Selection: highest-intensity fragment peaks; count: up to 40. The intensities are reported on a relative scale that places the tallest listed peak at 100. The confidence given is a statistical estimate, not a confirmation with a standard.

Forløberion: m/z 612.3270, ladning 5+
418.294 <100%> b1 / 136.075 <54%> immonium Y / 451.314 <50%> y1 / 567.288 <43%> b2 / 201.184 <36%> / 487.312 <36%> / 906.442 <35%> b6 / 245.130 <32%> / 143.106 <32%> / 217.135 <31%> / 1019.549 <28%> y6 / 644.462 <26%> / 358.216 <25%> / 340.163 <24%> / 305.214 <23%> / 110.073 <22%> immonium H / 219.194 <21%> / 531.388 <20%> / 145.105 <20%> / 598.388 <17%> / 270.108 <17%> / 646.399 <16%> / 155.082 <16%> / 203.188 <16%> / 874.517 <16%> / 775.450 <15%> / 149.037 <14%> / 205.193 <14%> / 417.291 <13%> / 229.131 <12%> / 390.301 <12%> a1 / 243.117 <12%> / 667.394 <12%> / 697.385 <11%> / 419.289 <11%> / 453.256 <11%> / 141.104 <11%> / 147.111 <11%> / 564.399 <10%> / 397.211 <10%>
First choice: [iTRAQ8plex]-LC[Methylthio]PGGQLPFLLYGTEVHTDTNK[iTRAQ8plex], 60%; alternatively none of these, 40%
Measured neutral mass: 3056.599 Da

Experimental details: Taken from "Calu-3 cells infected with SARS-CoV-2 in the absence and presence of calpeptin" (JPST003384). The sample analysed here came from Homo sapiens. Experimental condition: strain: Calu-3; material: cells. Cleavage enzyme: trypsin. Note that the instrument was TripleTOF 5600.